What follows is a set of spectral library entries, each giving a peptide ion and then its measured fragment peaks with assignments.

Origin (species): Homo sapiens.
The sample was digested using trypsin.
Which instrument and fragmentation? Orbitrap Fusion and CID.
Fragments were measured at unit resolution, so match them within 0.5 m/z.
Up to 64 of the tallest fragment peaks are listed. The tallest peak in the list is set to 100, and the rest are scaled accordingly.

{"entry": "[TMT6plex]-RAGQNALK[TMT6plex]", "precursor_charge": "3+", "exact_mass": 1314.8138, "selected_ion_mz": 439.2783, "m_z": [230.13,248.21,321.81,333.49,349.00,357.62,369.16,370.19,376.26,377.25,378.97,380.81,396.95,399.05,400.36,403.19,403.90,404.95,405.84,408.31,412.34,413.16,414.20,415.54,417.36,418.39,419.16,420.50,421.23,421.98,423.18,424.19,424.93,425.92,427.06,428.03,428.75,430.05,430.82,433.32,434.24,473.30,474.66,479.55,480.48,489.32,490.27,503.20,512.94,526.53,527.32,532.18,533.16,543.85,560.24,570.97,572.17,579.54,580.52,581.45,619.89,625.39,626.60,674.42], "i": [28.5,25.2,7.0,6.8,9.1,7.7,7.9,9.6,54.4,13.8,18.9,7.9,10.1,7.1,17.7,8.0,9.6,18.6,7.0,8.4,10.3,9.1,22.4,10.6,22.2,44.0,9.4,21.9,32.9,32.5,48.9,18.1,15.9,9.9,17.2,17.9,14.6,69.7,55.9,92.8,22.2,11.2,7.3,23.4,11.4,31.7,9.6,10.0,9.6,16.8,7.7,51.5,27.0,13.2,10.5,26.8,8.9,100.0,59.4,38.8,6.9,6.7,8.5,8.4], "ann": ["","","b4++","","","","","","y1+","y1+ isotope","b5++","","","","","","","","","","","","b6++","","","","","","","","","","","","","","","y6++","","precursor-H2O+++","","","","","","y2+","y2+ isotope","","","","","","","","y3+","","","","","","","b4-NH3+","","y4+"]}
Confidence: fairly confident

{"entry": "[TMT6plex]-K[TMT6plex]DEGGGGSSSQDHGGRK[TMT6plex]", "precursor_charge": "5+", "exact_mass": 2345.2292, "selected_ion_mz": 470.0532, "m_z": [230.19,261.85,323.75,337.13,351.85,354.31,367.70,371.97,373.75,389.11,392.29,393.02,396.66,399.88,401.01,405.97,416.31,429.96,433.23,435.10,437.96,444.88,447.96,448.99,449.69,450.35,452.37,453.37,455.22,456.11,458.16,459.45,460.90,461.76,463.06,464.01,493.71,498.34,501.97,504.37,505.22,513.87,514.96,530.43,531.38,543.07,548.20,549.06,557.45,558.48,559.79,564.77,565.40,573.92,574.73,582.78,592.06,600.92,608.21,608.97,617.57,652.06,660.78,782.51], "i": [11.8,10.7,5.5,6.9,14.2,4.9,5.2,15.7,5.0,7.8,20.3,8.6,3.6,6.3,12.2,4.1,5.3,4.9,4.7,8.4,11.7,4.2,5.4,10.2,23.7,15.9,11.1,4.1,4.4,6.2,5.3,30.6,17.5,5.6,100.0,7.6,7.0,21.3,9.3,5.0,4.0,27.6,4.2,35.5,5.7,6.0,6.8,7.3,33.1,5.8,3.8,8.8,10.8,24.5,5.4,4.2,5.2,12.5,7.2,9.5,17.5,6.9,4.1,5.2], "ann": ["","","","","b2++","","","y8+++","","","y5++","","","","y9+++","","","","","","","","","","","","","","","","","","","","","","","","b6++","","","y7++","","b7++","","","","","y8++","","","b8-H2O++","","b8++","","","","y9++","","","b9++","","",""]}
Confidence: confident

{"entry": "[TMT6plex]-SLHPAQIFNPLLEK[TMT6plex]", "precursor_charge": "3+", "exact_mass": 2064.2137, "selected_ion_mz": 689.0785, "m_z": [230.18,329.21,368.29,376.34,377.29,414.84,432.37,474.86,489.05,505.35,506.30,515.31,548.34,549.25,562.35,563.14,567.33,568.22,614.40,615.42,618.45,619.57,620.56,648.48,649.34,653.71,657.76,668.15,668.93,669.95,671.29,672.24,673.41,674.11,675.48,677.61,679.75,680.53,683.17,715.92,716.75,724.57,727.26,731.63,750.01,763.38,767.10,777.64,781.14,781.84,810.56,828.59,829.59,830.68,837.61,845.59,846.45,942.60,943.59,1001.61,1048.66,1089.77,1090.70,1237.68], "i": [5.9,5.6,6.3,27.8,9.2,14.8,17.6,10.7,26.4,28.9,6.1,5.2,7.1,7.3,21.6,10.8,16.6,4.9,5.1,5.3,26.0,100.0,9.1,4.9,5.7,6.4,31.3,33.6,6.1,5.7,9.3,5.6,9.4,6.4,6.3,14.8,7.7,12.5,5.2,11.2,5.6,23.0,4.9,10.6,7.0,9.1,5.9,5.2,20.9,13.6,7.6,48.4,16.2,5.4,6.2,19.7,6.0,16.1,9.0,5.1,13.9,8.1,5.3,7.8], "ann": ["","","b5++","y1+","y1+ isotope","y5++","b6++","","b7++","y2+","y2+ isotope","","","","b8++","","b3+","b3+ isotope","","","y3+","b9++","","","","","","b10++","","","","","","","","","","","","","","b11++","","y4+","y11++","","","","b12++","","y5-H2O+","y5+","y5+ isotope","","","b13++ or b6-H2O+","","y6+","y6+ isotope","","","y7+","y7+ isotope","b9+"]}
Confidence: confident

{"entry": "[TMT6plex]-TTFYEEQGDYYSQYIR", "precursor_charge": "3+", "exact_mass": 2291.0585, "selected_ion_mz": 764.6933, "m_z": [288.18,376.32,415.01,451.17,500.70,541.17,579.37,580.39,584.37,593.63,646.95,651.04,666.43,667.36,670.89,680.62,703.09,718.82,723.10,726.36,732.15,732.94,735.70,739.52,740.99,742.36,746.81,748.86,753.34,755.98,813.97,817.57,829.54,830.38,848.22,849.24,853.61,857.29,858.04,859.13,864.81,871.52,872.46,874.78,875.69,910.65,936.44,968.15,992.52,993.56,994.41,1000.54,1001.58,1002.84,1003.67,1004.41,1059.67,1060.48,1088.97,1128.49,1129.51,1164.69,1165.55,1300.70], "i": [24.0,29.7,13.3,45.6,28.5,22.5,59.5,18.7,13.8,29.2,24.8,85.1,93.8,36.0,15.9,13.8,16.2,33.3,31.0,19.4,78.0,57.9,15.6,12.9,14.8,37.9,18.6,32.6,16.9,16.7,82.5,17.5,100.0,39.3,20.0,22.6,14.6,27.9,20.6,14.1,13.8,50.8,27.4,47.9,24.9,19.7,13.7,24.3,23.7,13.7,20.7,28.6,20.5,84.0,89.6,23.0,97.2,33.2,26.0,16.9,15.6,40.8,22.7,25.7], "ann": ["y2+","","","y3+","","","y4+ or b3+","","b8-H2O++","b8++","y10++","b9++","y5+","y5+ isotope","","","","","","","b10++","","","","","b4+","","","","","b11++","","y6+","y6+ isotope","","","","y13++ or b12++","","","","b5+","b5+ isotope","","","","","","y7+","y7+ isotope","","b6+","b6+ isotope","b14++","","","b15++","","","b7+","","y9+","y9+ isotope","b9+"]}
Confidence: confident